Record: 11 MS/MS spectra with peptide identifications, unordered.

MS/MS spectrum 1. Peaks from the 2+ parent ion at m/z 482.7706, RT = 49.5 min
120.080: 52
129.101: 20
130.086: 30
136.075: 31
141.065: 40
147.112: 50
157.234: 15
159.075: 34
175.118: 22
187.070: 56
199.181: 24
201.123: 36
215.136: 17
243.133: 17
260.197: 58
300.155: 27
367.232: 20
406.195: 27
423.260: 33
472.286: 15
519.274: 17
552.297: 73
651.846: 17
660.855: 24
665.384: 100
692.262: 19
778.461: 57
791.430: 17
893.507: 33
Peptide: ADLLEYLK (confident)
Monoisotopic mass: 963.5277 Da
Error: -1.1 ppm
Share of listed intensity explained: 68%
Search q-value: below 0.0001
Peak identities: 129.101 [y1-H2O], 130.086 [y1-NH3], 136.075 [immonium Y], 147.112 [y1], 159.075 [a2], 187.070 [b2], 215.136 [internal LE-CO], 243.133 [internal LE], 260.197 [y2], 300.155 [b3], 406.195 [internal LEY], 423.260 [y3], 552.297 [y4], 665.384 [y5], 778.461 [y6], 893.507 [y7]

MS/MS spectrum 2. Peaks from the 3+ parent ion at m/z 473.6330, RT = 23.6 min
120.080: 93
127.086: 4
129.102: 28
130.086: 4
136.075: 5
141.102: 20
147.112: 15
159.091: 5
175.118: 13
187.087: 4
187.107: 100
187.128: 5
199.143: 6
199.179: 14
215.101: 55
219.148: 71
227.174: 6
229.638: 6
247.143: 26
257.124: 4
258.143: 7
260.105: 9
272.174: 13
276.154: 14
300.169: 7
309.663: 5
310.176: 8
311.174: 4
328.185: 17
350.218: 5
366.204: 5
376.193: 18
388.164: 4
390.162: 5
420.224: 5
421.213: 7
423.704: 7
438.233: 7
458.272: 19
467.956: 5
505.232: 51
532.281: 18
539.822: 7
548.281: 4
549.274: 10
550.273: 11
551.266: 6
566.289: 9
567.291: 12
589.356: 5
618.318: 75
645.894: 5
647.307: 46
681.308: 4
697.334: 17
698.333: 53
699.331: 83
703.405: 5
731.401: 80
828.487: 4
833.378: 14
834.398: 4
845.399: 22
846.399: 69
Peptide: KLVHLEIKPSVR (fairly confident)
Monoisotopic mass: 1417.8769 Da
Error: +0.2 ppm
Share of listed intensity explained: 5%
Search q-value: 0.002
Peak identities: 175.118 [y1], 229.638 [y4 2+], 458.272 [y4], 467.956 [precursor-NH3 3+], 539.822 [y9 2+], 589.356 [y10 2+], 645.894 [y11 2+], 703.405 [b6-NH3], 828.487 [y7]

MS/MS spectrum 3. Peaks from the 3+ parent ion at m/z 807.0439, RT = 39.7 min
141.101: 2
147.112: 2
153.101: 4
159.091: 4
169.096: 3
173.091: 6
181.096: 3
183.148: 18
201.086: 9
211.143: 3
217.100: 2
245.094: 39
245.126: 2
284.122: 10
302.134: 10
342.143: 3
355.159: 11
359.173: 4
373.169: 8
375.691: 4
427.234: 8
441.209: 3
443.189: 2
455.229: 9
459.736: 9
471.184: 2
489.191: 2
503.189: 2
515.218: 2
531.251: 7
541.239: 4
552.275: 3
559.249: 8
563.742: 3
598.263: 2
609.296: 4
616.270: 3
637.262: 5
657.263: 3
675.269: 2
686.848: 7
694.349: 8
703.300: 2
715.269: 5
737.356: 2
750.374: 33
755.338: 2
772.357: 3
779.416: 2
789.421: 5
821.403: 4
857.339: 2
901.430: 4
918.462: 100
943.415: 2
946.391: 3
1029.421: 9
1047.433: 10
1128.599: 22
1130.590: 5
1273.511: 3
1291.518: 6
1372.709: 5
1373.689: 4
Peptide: AETAWGSGDATPM(ox)PLPAPTNQYK (confident)
Monoisotopic mass: 2418.1162 Da
Error: -2.6 ppm
Share of listed intensity explained: 81%
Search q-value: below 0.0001
Peak identities: 141.101 [internal PA-CO], 147.112 [y1], 159.091 [immonium W], 169.096 [internal PA], 173.091 [a2], 183.148 [internal PL-CO], 201.086 [b2], 211.143 [internal PL], 217.100 [internal PM(ox)-CO], 245.094 [internal PM(ox)], 284.122 [b3-H2O], 302.134 [b3], 355.159 [b4-H2O], 373.169 [b4], 375.691 [y6 2+], 441.209 [internal PTNQ], 455.229 [internal PM(ox)PL], 459.736 [y8 2+], 531.251 [a5], 541.239 [b5-H2O], 552.275 [y4], 559.249 [b5], 598.263 [b6-H2O], 609.296 [internal PAPTNQ], 616.270 [b6], 686.848 [y12 2+], 703.300 [b7], 750.374 [y6], 821.403 [y7], 857.339 [b9-H2O], 901.430 [y8-NH3], 918.462 [y8], 946.391 [b10], 1029.421 [b11-H2O], 1047.433 [b11], 1128.599 [y10], 1273.511 [b13-H2O], 1291.518 [b13]

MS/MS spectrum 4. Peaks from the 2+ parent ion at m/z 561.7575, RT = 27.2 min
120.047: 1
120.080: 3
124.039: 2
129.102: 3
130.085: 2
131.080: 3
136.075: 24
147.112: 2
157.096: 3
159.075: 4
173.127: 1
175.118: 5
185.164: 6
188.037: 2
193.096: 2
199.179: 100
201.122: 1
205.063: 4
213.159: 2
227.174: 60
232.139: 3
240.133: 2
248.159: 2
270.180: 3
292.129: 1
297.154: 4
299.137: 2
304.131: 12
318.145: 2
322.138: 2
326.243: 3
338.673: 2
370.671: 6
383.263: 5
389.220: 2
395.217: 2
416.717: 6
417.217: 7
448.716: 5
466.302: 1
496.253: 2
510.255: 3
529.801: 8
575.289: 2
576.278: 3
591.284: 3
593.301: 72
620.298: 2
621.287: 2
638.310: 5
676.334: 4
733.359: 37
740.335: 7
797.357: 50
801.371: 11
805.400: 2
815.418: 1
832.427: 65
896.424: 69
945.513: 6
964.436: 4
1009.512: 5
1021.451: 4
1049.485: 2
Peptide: TGYYQDFTK (fairly confident)
Monoisotopic mass: 1121.5029 Da
Error: -2.2 ppm
Share of listed intensity explained: 13%
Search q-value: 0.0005
Peak identities: 120.080 [immonium F], 129.102 [y1-H2O], 130.085 [y1-NH3], 131.080 [a2], 136.075 [immonium Y], 147.112 [y1], 159.075 [b2], 248.159 [y2], 304.131 [b3-H2O], 322.138 [b3], 510.255 [y4], 620.298 [y5-H2O], 621.287 [y5-NH3], 638.310 [y5], 801.371 [y6], 964.436 [y7], 1021.451 [y8]

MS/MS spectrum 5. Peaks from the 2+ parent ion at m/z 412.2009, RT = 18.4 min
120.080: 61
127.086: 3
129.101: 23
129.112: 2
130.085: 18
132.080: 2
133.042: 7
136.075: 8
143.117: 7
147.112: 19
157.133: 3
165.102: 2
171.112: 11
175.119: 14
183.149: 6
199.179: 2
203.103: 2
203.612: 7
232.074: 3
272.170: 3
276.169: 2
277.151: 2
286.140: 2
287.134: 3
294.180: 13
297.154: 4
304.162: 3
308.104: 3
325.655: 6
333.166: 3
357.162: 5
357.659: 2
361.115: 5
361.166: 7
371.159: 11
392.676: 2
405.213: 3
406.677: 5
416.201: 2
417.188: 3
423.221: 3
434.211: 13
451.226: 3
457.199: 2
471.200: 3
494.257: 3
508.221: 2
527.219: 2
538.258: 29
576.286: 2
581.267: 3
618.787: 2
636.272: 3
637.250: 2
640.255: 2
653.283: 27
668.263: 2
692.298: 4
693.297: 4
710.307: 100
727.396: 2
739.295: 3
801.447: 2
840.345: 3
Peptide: IGDSFER (confident)
Monoisotopic mass: 822.3872 Da
Error: +0.1 ppm
Share of listed intensity explained: 56%
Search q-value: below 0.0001
Peak identities: 120.080 [immonium F], 129.112 [immonium R], 143.117 [a2], 171.112 [b2], 175.119 [y1], 286.140 [b3], 287.134 [y2-NH3], 304.162 [y2], 434.211 [y3-NH3], 451.226 [y3], 538.258 [y4], 636.272 [y5-NH3], 653.283 [y5], 692.298 [y6-H2O], 693.297 [y6-NH3], 710.307 [y6]

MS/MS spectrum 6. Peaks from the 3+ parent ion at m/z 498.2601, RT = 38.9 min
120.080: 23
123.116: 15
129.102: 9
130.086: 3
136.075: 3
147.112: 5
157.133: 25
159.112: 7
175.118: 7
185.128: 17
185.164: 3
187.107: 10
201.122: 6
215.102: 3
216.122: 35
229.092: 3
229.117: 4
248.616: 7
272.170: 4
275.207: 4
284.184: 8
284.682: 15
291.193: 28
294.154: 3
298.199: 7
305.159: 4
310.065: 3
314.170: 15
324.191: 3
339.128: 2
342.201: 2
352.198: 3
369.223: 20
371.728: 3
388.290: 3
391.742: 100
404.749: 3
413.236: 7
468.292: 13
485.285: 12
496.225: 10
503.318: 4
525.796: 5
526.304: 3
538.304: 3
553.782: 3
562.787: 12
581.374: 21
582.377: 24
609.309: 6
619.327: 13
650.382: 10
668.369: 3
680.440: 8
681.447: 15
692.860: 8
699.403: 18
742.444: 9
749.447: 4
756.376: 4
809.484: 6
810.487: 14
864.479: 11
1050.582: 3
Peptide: NNDVSVDVFDIKK (fairly confident)
Monoisotopic mass: 1491.7569 Da
Error: +1.0 ppm
Share of listed intensity explained: 13%
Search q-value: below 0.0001
Peak identities: 120.080 [immonium F], 129.102 [y1-H2O], 130.086 [y1-NH3], 147.112 [y1], 229.092 [b2], 275.207 [y2], 388.290 [y3], 503.318 [y4], 525.796 [y9 2+], 650.382 [y5], 749.447 [y6], 864.479 [y7], 1050.582 [y9]

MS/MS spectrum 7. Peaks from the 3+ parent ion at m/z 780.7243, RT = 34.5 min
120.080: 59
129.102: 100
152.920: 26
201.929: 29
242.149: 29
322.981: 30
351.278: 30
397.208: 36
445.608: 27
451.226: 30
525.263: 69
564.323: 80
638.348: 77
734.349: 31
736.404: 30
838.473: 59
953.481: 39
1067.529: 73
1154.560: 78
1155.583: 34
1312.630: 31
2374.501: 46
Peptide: QLKPNGEFNGTSNDSIIQSYK (fairly confident)
Monoisotopic mass: 2339.1394 Da
Error: +5.0 ppm
Share of listed intensity explained: 57%
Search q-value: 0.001
Peak identities: 120.080 [immonium F], 129.102 [y1-H2O], 242.149 [b2], 397.208 [y3], 525.263 [y4], 638.348 [y5], 953.481 [y8], 1067.529 [y9], 1154.560 [y10], 1312.630 [y12]

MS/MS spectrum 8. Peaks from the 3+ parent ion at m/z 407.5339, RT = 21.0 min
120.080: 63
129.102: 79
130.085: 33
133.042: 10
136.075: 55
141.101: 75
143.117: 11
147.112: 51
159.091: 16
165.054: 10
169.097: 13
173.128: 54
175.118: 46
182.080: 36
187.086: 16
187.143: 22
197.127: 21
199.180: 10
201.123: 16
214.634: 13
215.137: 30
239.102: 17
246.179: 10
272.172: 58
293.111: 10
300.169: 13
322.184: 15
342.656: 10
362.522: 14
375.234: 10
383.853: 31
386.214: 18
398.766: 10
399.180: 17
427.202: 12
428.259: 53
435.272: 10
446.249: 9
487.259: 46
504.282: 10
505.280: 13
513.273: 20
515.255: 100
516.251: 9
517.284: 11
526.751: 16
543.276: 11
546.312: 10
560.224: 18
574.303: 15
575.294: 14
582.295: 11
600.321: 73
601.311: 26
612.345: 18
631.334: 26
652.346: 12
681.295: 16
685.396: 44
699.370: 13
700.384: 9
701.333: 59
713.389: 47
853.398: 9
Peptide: APAQHGM(ox)FAFK (fairly confident)
Monoisotopic mass: 1219.5808 Da
Error: -0.8 ppm
Share of listed intensity explained: 24%
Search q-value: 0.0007
Peak identities: 120.080 [immonium F], 129.102 [y1-H2O], 130.085 [y1-NH3], 141.101 [a2], 147.112 [y1], 169.097 [b2], 383.853 [y10 3+], 427.202 [y7 2+], 526.751 [y9 2+], 652.346 [y6-CH4SO], 853.398 [y7]

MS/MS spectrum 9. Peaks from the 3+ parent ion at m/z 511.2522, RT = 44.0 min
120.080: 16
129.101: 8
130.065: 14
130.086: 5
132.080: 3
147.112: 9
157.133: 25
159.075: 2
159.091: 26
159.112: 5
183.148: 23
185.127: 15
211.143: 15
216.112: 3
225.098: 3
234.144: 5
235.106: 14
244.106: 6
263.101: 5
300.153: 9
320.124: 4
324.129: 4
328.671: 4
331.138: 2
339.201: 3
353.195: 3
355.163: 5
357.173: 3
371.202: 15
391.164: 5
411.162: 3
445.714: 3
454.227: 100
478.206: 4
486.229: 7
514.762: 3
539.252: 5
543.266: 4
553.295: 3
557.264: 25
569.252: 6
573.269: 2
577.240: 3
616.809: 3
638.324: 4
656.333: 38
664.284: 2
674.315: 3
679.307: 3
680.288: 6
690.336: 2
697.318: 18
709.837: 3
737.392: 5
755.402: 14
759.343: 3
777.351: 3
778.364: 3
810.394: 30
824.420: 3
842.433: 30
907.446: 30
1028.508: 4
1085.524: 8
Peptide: LADFGWSVVADHSK (fairly confident)
Monoisotopic mass: 1530.7467 Da
Error: -7.8 ppm
Share of listed intensity explained: 55%
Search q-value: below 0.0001
Peak identities: 120.080 [immonium F], 129.101 [y1-H2O], 130.086 [y1-NH3], 147.112 [y1], 157.133 [a2], 159.091 [immonium W], 185.127 [b2], 216.112 [internal GW-CO], 225.098 [internal HS], 234.144 [y2], 235.106 [y4-NH3 2+], 244.106 [internal GW], 263.101 [internal DF], 300.153 [b3], 320.124 [internal DFG], 324.129 [internal ADH], 328.671 [y6 2+], 331.138 [internal GWS], 353.195 [y3-H2O], 371.202 [y3], 411.162 [internal ADHS], 478.206 [internal FGWS], 486.229 [y4], 514.762 [y9 2+], 539.252 [y5-H2O], 543.266 [y10 2+], 557.264 [y5], 616.809 [y11 2+], 638.324 [y6-H2O], 656.333 [y6], 674.315 [y12 2+], 709.837 [y13 2+], 737.392 [y7-H2O], 755.402 [y7], 759.343 [b7-H2O], 777.351 [b7], 824.420 [y8-H2O], 842.433 [y8], 1028.508 [y9], 1085.524 [y10]

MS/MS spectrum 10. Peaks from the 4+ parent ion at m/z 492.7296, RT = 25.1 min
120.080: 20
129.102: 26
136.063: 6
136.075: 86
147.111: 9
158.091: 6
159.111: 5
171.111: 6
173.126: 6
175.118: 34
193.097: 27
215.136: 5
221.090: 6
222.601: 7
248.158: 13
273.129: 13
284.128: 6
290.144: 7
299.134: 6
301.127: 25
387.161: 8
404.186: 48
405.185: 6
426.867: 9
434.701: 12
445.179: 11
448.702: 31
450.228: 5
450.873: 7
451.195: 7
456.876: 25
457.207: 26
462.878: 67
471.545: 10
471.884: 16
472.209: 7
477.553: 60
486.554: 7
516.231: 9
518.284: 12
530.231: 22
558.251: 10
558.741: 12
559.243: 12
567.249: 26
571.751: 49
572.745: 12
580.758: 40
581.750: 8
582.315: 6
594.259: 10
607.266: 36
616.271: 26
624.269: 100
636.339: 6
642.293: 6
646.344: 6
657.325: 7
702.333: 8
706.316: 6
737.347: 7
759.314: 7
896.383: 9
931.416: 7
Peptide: HYGSLSGGHYTAIGYNDR (confident)
Monoisotopic mass: 1966.8922 Da
Error: -1.5 ppm
Share of listed intensity explained: 55%
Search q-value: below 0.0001
Peak identities: 136.075 [immonium Y], 158.091 [y1-NH3], 171.111 [internal IG], 175.118 [y1], 193.097 [internal YG-CO], 221.090 [internal YG], 273.129 [a2], 284.128 [y4 2+], 290.144 [y2], 301.127 [b2], 387.161 [y3-NH3], 404.186 [y3], 445.179 [b4], 448.702 [b9 2+], 530.231 [b10 2+], 567.249 [y4], 571.751 [b11-H2O 2+], 580.758 [b11 2+], 607.266 [b12-H2O 2+], 616.271 [b12 2+], 624.269 [y5], 737.347 [y6], 896.383 [b9]

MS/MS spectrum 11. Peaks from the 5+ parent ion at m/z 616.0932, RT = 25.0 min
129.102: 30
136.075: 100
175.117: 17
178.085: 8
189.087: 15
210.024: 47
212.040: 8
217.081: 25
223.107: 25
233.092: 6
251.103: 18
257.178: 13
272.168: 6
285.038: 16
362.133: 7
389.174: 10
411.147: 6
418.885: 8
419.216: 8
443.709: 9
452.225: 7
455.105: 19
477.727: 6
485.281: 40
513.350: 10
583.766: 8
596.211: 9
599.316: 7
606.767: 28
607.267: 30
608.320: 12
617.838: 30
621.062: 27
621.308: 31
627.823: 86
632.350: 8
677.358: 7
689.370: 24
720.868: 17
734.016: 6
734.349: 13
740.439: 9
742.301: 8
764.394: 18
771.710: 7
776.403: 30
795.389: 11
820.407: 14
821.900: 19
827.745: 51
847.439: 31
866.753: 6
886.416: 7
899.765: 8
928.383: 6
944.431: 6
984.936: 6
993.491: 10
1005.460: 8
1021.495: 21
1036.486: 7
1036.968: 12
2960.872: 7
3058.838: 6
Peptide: YSETDPALKANDEDSSVPDREEDIKPR (confident)
Monoisotopic mass: 3075.4269 Da
Error: +0.9 ppm
Share of listed intensity explained: 48%
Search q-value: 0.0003
Peak identities: 136.075 [immonium Y], 175.117 [y1], 189.087 [internal SE-CO], 217.081 [internal SE], 223.107 [a2], 233.092 [b2-H2O], 251.103 [b2], 257.178 [y4 2+], 272.168 [y2], 362.133 [b3-H2O], 418.885 [y10 3+], 419.216 [y10 3+ 13C], 513.350 [y4], 596.211 [b5], 627.823 [y10 2+], 677.358 [y11 2+], 720.868 [y12 2+], 734.016 [y19 3+], 734.349 [y19 3+ 13C], 742.301 [internal PDREED], 764.394 [y13 2+], 771.710 [y20 3+], 795.389 [y21 3+], 821.900 [y14 2+], 827.745 [y22 3+], 886.416 [y15 2+], 899.765 [y24 3+], 1036.486 [y18 2+]

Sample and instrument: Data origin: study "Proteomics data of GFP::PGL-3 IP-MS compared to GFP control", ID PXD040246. Species of origin: Caenorhabditis elegans. The protein sample was treated with trypsin for digestion. The instrument was Orbitrap Exploris 480, and the fragmentation method was HCD.